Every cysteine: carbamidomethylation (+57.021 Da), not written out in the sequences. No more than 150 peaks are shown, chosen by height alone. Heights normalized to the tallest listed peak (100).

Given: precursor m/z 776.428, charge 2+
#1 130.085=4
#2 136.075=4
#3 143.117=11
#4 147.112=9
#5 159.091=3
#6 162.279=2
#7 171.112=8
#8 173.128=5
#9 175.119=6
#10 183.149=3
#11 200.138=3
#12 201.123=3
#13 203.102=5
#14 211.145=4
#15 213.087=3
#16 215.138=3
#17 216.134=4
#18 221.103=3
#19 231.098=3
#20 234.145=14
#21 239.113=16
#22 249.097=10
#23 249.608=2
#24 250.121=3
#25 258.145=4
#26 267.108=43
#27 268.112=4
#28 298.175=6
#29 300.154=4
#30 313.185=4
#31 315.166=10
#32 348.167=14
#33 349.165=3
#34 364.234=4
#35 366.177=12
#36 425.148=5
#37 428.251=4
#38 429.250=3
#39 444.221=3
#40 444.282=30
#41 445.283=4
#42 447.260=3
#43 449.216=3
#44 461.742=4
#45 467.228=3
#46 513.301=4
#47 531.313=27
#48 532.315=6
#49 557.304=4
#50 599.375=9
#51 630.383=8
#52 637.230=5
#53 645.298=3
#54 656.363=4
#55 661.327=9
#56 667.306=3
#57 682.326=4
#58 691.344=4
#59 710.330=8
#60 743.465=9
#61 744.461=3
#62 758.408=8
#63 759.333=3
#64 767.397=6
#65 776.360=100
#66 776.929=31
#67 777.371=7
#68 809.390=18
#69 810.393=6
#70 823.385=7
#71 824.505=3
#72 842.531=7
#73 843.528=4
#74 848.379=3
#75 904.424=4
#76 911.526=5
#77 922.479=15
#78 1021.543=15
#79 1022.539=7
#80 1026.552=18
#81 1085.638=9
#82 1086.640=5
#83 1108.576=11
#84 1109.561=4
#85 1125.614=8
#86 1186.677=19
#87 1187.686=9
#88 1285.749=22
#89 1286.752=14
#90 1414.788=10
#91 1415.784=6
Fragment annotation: y1 +K = 147.112; y2 +S = 234.145; y4 +PL = 444.282; y5 +S = 531.313; y6 +V = 630.383; y7 +L = 743.465; y8 +V = 842.531; y10 +GW = 1085.638; y11 +T = 1186.677; y12 +V = 1285.749; y13 +E = 1414.788; b2 +HE = 267.108; b3 +V = 366.177; b4 +T = 467.228; b6 +GW = 710.330; b7 +V = 809.390; b8 +L = 922.479; b8++ = 461.742; b9 +V = 1021.543; b10 +S = 1108.576; y1-NH3 = 130.085; y2-H2O = 216.134; y5-H2O = 513.301; b2-H2O = 249.097; b3-H2O = 348.167; b4-H2O = 449.216; a2 = 239.113; a6 = 682.326; internal VT-CO = 173.128; internal PL-CO = 183.149; internal VT = 201.123; internal PL = 211.145; internal VTG = 258.145; internal SPL = 298.175; internal VTGW = 444.221; imm W = 159.091; b2 isotope = 268.112; y4 isotope = 445.283; y5 isotope = 532.315; y7 isotope = 744.461; b7 isotope = 810.393; y8 isotope = 843.528; b9 isotope = 1022.539; y10 isotope = 1086.640; y11 isotope = 1187.686; y12 isotope = 1286.752; y13 isotope = 1415.784
Interpretation: HEVTGWVLVSPLSK [0.99]
Modified residues: none | Formula: C72H114N18O20 | Calculated monoisotopic mass: 1550.8457 Da | Bond coverage: 11 of 13 | Taxon: Homo sapiens | Order not shown by the fragments: G5-W6, P11-L12

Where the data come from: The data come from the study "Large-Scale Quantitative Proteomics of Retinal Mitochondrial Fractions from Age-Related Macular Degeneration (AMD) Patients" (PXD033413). The material is from Homo sapiens. Sample details: material: retinal pigment epithelium, organelle-enriched fraction; clinical group: early AMD (Minnesota Grading System stage 2). The protein sample was treated with trypsin for digestion. The instrument used was Orbitrap Fusion Lumos.